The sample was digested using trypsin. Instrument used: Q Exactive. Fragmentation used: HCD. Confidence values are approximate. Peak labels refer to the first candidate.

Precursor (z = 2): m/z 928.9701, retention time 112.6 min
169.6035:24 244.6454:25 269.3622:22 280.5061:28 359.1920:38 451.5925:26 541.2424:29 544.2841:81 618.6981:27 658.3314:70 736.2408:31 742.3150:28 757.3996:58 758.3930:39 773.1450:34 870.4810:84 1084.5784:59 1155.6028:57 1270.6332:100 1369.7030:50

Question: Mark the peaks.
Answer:
544.2841	y5
658.3314	y6 +N
757.3996	y7 +V
870.4810	y8 +I
1084.5784	y10 +DV
1155.6028	y11 +A
1270.6332	y12 +D
1369.7030	y13 +V
359.1920	b4

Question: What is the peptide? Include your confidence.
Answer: GSITEVDADVIVNPANSR [99%]

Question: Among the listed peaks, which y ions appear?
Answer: y5, y6, y7, y8, y10, y11, y12 and y13.

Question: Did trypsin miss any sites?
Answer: No missed sites.

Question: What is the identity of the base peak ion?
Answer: Peak m/z 1270.6332 -> y12: the last 12 residues (DADVIVNPANSR), charge 1+.